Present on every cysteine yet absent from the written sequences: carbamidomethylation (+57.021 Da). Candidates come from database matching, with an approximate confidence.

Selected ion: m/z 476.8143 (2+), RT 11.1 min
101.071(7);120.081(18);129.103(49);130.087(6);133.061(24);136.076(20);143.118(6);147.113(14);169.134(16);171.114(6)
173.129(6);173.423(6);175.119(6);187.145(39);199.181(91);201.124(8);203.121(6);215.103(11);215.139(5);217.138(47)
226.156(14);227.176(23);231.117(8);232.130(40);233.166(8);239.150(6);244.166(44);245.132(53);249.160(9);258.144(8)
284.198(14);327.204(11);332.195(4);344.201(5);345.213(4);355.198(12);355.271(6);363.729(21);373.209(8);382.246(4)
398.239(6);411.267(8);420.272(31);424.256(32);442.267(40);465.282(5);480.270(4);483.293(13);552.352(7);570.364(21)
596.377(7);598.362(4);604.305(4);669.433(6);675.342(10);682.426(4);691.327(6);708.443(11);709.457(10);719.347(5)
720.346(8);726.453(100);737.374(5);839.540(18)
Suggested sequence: LLGVKPTPK (0.99)
Mods: none; Mass error: +2.5 ppm; Bonds covered: 8 of 8; Measured neutral mass: 951.614 Da; Stretches of unproven order: none
Peaks accounted for:
147.113,y1
244.166,y2
345.213,y3
442.267,y4
570.364,y5
669.433,y6
726.453,y7
363.729,y7++
839.540,y8
420.272,y8++
227.176,b2
284.198,b3
709.457,b7
129.103,y1-H2O
130.087,y1-NH3
226.156,y2-H2O
327.204,y3-H2O
424.256,y4-H2O
552.352,y5-H2O
708.443,y7-H2O
411.267,y8-H2O++
199.181,a2
143.118,internal-LG-CO
171.114,internal-LG
382.246,internal-GVKP

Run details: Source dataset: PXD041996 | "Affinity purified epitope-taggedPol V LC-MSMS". The sample comes from Arabidopsis thaliana. Sample conditions: strain: T87 cell line; material: cultured cells; genotype: stably expressing 3xFLAG-10xHis-NRPE1 and GFP; extract: anti-FLAG affinity purified Pol V complex; medium: JPL3 medium. Proteolysis: trypsin. Mass spectrometer: Q Exactive. Fragmentation method: HCD.